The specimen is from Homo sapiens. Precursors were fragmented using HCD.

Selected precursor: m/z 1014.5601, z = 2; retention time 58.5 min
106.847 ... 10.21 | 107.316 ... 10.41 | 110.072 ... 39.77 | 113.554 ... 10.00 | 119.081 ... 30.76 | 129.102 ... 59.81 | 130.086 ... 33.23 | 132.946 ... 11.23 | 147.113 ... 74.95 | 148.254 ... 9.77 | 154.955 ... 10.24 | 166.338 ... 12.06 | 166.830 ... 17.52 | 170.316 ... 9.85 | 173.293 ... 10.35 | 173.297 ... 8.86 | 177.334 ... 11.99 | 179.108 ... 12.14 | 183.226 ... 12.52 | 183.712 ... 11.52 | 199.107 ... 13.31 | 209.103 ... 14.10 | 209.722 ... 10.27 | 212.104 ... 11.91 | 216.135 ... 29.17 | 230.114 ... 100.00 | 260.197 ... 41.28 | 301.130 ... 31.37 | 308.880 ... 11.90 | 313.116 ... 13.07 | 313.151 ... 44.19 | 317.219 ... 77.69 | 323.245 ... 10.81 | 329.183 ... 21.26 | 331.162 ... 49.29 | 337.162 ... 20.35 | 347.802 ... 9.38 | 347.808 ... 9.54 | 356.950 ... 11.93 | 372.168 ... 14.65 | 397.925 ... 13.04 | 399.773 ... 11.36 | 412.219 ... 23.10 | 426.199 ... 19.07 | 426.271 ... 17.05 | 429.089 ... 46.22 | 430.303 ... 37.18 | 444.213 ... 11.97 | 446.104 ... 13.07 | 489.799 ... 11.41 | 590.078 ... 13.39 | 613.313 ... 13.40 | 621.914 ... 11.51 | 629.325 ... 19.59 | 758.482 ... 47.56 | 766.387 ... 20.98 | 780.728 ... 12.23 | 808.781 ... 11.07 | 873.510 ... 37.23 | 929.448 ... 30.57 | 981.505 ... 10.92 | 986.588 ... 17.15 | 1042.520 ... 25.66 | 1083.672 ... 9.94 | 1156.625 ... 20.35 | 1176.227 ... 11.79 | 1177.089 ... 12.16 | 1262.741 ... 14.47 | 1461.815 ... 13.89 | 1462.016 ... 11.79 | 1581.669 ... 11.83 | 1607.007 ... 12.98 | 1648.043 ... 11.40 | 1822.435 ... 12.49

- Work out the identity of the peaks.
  {"147.11": "y1 +K", "260.20": "y2 +L", "317.22": "y3 +G", "430.30": "y4 +L", "758.48": "y8", "873.51": "y9 +N[Deamidated]", "986.59": "y10 +L", "1262.74": "y12 +YI", "230.11": "b2 +TQ", "331.16": "b3 +T", "629.33": "b6 +VQA", "766.39": "b7 +H", "929.45": "b8 +Y", "129.10": "y1-H2O", "130.09": "y1-NH3", "212.10": "b2-H2O", "313.15": "b3-H2O", "412.22": "b4-H2O", "209.10": "AH internal", "301.13": "HY internal", "329.18": "QTV internal", "337.16": "QAH internal", "372.17": "AHY internal", "110.07": "H immonium"}

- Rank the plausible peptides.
  * TQTVQAHYILN[Deamidated]GGTLLGLK | 99%

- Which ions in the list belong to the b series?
  b2, b3, b6, b7 and b8.